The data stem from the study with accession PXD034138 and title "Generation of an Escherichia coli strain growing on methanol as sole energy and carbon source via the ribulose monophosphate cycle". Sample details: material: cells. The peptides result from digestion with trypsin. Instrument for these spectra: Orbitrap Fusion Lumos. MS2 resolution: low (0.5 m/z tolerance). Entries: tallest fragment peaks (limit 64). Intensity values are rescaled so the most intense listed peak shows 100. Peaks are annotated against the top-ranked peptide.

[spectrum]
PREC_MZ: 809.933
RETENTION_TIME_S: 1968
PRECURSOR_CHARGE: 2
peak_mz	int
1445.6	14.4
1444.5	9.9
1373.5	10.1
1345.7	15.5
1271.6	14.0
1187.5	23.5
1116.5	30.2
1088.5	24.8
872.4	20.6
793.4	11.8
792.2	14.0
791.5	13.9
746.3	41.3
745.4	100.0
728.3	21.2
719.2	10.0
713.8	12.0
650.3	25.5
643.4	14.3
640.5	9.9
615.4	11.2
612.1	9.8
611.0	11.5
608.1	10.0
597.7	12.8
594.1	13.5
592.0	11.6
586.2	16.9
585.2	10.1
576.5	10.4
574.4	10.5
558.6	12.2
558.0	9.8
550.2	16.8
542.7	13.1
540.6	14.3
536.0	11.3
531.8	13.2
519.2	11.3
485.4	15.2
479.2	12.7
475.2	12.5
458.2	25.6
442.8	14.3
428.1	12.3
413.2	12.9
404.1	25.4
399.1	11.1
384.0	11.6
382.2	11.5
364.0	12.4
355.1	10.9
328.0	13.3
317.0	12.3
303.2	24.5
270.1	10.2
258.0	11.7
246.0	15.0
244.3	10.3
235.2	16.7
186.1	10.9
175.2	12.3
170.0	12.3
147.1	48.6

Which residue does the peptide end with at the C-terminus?
Lysine, written K.

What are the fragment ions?
147.1 y1 +K
246.0 y2 +V
303.2 y3 +G
404.1 y4 +T
719.2 y7 +SEV
458.2 b4
586.2 b5 +K
643.4 b6 +G
1116.5 b10
1373.5 b13 +VTG
1445.6 y14-NH3
328.0 b3-NH3
186.1 a2
317.0 a3
615.4 a6 or y6-NH3

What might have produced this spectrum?
  RGMLKGQESEVTGVK [99%]